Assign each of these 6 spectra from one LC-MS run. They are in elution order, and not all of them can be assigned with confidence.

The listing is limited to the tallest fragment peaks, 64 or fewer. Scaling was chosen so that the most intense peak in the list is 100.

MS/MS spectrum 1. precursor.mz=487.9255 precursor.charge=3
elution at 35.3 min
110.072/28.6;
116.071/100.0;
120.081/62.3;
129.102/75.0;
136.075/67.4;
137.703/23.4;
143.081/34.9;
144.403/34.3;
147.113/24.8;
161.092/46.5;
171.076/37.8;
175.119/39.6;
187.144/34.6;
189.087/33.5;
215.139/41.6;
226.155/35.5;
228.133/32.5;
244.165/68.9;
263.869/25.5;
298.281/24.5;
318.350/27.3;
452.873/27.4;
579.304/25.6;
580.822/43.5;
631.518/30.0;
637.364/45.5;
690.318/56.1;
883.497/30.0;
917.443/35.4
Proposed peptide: no reliable match

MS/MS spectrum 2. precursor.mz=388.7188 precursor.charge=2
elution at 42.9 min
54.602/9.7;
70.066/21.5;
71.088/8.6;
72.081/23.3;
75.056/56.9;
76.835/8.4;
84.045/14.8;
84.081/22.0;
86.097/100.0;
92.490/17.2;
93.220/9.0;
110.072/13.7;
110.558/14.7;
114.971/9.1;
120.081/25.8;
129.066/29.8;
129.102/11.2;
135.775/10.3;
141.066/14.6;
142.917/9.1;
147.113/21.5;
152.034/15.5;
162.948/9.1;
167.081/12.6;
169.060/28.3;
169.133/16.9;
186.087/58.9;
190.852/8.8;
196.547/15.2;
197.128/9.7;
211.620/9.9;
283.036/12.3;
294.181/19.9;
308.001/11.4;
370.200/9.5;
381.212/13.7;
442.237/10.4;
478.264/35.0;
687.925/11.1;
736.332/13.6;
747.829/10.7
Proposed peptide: GQLPSFK
Reliability: 0.80
Other contenders: none in contention
Peak annotations: {"70.066": "immonium P", "84.045": "immonium Q-NH3", "84.081": "immonium K-NH3", "86.097": "immonium L/I", "120.081": "immonium F", "129.102": "y1-H2O", "147.113": "y1", "169.060": "b2-NH3", "186.087": "b2", "294.181": "y2", "381.212": "y3", "478.264": "y4"}

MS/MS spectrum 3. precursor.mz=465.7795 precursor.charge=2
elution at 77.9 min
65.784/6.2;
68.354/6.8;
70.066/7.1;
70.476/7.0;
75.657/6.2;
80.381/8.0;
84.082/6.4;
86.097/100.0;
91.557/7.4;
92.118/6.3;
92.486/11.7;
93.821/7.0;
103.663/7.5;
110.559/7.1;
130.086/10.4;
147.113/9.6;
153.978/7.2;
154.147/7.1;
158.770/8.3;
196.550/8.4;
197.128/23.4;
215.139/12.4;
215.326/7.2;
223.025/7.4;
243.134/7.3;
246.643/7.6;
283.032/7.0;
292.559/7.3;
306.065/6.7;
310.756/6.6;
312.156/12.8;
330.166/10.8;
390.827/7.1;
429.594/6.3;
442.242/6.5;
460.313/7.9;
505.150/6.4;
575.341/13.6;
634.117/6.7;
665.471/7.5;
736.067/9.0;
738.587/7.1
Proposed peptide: ELLDTIVK
Reliability: 0.70
Other contenders: none in contention
Peak annotations: {"84.082": "immonium K-NH3", "86.097": "immonium L/I", "130.086": "y1-NH3", "147.113": "y1", "215.139": "a2", "243.134": "b2", "312.156": "int(LDT-H2O)", "330.166": "int(LDT)", "460.313": "y4", "575.341": "y5"}

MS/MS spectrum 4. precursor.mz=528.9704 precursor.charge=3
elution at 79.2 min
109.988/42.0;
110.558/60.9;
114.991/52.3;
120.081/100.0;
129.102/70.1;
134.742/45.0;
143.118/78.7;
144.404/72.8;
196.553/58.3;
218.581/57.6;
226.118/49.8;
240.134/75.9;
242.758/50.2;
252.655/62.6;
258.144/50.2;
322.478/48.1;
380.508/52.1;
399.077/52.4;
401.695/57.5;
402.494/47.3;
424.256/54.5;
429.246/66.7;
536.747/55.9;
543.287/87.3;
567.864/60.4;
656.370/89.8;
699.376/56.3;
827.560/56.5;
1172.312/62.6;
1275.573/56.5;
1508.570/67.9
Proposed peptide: none found

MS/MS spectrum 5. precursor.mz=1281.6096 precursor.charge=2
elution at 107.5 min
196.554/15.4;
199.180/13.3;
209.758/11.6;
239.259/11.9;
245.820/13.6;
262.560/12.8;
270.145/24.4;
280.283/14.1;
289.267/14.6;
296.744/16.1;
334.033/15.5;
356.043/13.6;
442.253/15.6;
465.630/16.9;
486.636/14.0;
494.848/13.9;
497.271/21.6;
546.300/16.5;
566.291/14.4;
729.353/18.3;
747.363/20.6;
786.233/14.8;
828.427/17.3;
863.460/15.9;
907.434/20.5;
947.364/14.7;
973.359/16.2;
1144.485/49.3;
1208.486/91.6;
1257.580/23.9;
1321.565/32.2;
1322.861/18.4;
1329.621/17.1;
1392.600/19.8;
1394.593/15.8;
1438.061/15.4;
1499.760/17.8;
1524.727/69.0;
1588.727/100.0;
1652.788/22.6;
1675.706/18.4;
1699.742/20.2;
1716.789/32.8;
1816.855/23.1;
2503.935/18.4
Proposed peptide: unknown

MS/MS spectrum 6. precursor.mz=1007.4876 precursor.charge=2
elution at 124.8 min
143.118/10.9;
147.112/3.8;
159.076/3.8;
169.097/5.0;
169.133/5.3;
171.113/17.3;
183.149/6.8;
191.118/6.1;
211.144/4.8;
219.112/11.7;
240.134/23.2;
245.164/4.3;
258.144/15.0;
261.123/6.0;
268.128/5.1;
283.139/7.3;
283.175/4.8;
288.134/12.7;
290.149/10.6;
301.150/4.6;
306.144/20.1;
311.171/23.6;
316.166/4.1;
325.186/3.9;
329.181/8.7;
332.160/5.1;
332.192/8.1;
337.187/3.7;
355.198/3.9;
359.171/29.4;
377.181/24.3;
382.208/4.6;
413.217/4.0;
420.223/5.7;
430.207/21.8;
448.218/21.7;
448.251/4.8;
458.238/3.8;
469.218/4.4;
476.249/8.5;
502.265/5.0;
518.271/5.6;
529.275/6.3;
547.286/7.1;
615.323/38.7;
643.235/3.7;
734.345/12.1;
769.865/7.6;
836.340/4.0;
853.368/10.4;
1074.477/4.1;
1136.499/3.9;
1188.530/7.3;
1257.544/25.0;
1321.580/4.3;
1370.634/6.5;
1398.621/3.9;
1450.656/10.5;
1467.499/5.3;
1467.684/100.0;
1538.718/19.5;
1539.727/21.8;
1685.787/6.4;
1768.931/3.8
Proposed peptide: not identified

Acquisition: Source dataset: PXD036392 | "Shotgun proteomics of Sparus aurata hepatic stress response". The sample is from Sparus aurata. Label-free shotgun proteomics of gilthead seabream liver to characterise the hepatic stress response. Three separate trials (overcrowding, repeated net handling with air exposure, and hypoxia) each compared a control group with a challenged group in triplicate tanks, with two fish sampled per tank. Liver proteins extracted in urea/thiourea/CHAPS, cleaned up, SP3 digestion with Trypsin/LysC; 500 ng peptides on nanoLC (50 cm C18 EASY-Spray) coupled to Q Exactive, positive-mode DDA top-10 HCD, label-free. Digestion was done with trypsin. Instrument | Q Exactive.